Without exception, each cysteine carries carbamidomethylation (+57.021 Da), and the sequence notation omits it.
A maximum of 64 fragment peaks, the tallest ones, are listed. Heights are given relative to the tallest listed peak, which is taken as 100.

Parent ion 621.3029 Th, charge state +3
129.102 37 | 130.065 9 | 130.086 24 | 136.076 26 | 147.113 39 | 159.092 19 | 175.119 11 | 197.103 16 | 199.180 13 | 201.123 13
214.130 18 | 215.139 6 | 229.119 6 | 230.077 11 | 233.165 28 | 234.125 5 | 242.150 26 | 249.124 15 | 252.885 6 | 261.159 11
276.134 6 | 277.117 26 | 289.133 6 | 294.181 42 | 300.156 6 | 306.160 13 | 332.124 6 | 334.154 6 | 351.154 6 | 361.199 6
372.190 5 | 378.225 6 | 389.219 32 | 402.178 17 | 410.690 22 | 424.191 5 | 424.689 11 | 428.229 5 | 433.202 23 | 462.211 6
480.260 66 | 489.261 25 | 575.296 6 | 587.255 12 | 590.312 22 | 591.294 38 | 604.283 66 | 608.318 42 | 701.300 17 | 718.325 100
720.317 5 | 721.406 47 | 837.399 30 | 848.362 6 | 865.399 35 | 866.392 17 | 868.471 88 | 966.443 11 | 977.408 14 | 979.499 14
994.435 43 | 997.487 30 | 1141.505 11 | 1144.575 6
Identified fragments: 129.102 y1-H2O; 130.086 y1-NH3; 147.113 y1; 159.092 Imm-W; 197.103 b2-NH3; 214.130 b2; 230.077 int DN; 233.165 int FL-CO; 242.150 int LQ; 249.124 int FE-CO; 261.159 int FL; 276.134 int FQ; 277.117 int FE; 294.181 y2; 306.160 int WF-CO; 334.154 int WF; 351.154 b6-NH3++; 361.199 b3; 389.219 int FLQ; 424.191 b7-H2O++; 424.689 b7-NH3++; 428.229 int LQW; 433.202 b7++; 462.211 int QWF; 480.260 y3; 489.261 b4; 575.296 int FLQW; 587.255 b5-NH3; 590.312 y4-H2O; 591.294 y4-NH3; 604.283 b5; 608.318 y4; 701.300 b6-NH3; 718.325 b6; 721.406 y5; 837.399 a7; 848.362 b7-NH3; 865.399 b7; 868.471 y6; 966.443 a8; 977.408 b8-NH3; 979.499 y7-H2O; 994.435 b8; 1141.505 b9; 1144.575 y8
Peptide candidates:
1. GRFQDNFEFLQWFK [99%]
Formula: C90H120N22O22; Monoisotopic mass: 1860.8948 Da; Precursor mass error: -4.2 ppm; Intensity explained: 84%; Cleavages seen: 12 of 13; Species: Nematostella vectensis; Observed mass: 1860.887 Da

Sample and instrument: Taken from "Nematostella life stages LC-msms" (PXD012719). organism=Nematostella vectensis. The digest was prepared with trypsin. The instrument in this experiment was Q Exactive; ions were fragmented by HCD.